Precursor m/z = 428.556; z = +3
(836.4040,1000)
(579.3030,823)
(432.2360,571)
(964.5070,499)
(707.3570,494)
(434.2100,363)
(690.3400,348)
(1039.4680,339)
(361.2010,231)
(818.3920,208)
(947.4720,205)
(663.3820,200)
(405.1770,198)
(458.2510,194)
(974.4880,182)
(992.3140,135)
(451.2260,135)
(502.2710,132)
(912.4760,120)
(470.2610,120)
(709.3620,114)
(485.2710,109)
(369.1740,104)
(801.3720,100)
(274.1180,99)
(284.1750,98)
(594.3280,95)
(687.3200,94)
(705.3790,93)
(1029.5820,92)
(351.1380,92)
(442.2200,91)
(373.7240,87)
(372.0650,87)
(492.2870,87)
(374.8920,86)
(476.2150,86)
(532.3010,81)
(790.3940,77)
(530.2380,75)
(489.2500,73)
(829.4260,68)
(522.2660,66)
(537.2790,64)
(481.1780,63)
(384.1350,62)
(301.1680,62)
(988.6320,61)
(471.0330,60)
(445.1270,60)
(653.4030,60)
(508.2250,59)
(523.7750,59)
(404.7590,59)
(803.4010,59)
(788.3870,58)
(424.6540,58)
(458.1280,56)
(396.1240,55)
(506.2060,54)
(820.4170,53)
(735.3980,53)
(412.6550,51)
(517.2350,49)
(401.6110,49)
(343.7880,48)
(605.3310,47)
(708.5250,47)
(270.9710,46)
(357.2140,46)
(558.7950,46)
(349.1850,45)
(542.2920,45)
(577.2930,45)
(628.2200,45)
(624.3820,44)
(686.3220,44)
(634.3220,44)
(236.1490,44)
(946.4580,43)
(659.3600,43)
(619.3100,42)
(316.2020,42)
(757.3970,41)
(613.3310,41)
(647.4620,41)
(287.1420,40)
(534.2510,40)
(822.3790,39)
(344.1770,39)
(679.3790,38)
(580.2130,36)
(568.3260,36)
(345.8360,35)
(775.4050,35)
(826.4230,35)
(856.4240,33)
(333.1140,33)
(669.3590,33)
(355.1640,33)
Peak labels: y(2) +WR = 361.2010; y(3) +A = 432.2360; y(4) +F = 579.3030; y(5) +Q = 707.3570; y(6) +E = 836.4040; y(7) +K = 964.5070; b(5) = 577.2930; y(2)-NH3 = 344.1770; y(5)-NH3 = 690.3400; y(6)-H2O = 818.3920; y(7)-NH3 = 947.4720; y(8)-NH3(2+) = 523.7750; internal VKE = 357.2140; internal EQF = 405.1770; internal EQFA = 476.2150; internal VKEQ = 485.2710
Leading candidate: GYVKEQFAWR, 99%
Monoisotopic mass: 1282.6459 Da
Backbone bonds with an ion: 6 of 9
Stretches of unproven order: G1-V3, W9-R10

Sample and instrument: This one is from Homo sapiens. Sample conditions: strain: HUVEC; method: timsTOF Pro DDA-PASEF positive mode, C18 nanoLC. The enzyme used for digestion was trypsin.